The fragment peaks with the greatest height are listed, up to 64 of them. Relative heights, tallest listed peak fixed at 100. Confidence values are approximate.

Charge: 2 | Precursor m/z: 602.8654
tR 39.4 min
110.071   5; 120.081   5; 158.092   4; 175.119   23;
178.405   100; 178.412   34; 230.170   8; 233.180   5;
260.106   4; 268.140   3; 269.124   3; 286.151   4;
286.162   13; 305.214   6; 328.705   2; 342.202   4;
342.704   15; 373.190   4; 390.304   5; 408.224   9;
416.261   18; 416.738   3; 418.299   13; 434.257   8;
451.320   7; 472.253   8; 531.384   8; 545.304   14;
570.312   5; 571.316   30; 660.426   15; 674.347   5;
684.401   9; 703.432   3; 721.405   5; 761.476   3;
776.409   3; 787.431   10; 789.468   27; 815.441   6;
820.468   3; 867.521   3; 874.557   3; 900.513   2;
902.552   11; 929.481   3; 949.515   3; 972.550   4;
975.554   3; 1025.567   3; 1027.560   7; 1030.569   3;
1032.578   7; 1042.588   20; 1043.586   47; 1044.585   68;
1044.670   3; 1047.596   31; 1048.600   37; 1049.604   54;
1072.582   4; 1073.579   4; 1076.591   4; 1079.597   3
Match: [TMTpro]-LLEELQR - more likely than not, 70%; else [TMTpro]-LIEELQR - less likely, 25%
These differ only by I and L, which have the same mass.
Neutral mass: 1203.716 Da
Peak identities, taking the likeliest candidate: 158.092 = y1-NH3+, 175.119 = y1+, 286.151 = y2-NH3+, 305.214 = whole tag, 390.304 = a1+, 416.261 = y3+, 418.299 = b1+, 531.384 = b2+, 545.304 = y4+, 660.426 = b3+, 674.347 = y5+, 761.476 = a4+, 787.431 = y6+, 789.468 = b4+, 874.557 = a5+, 902.552 = b5+

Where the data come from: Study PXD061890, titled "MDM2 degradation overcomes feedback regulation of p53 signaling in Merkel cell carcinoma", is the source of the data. This sample is of Homo sapiens origin. Proteolytic enzyme: trypsin. Instrument: Orbitrap Fusion Lumos; fragmentation: HCD.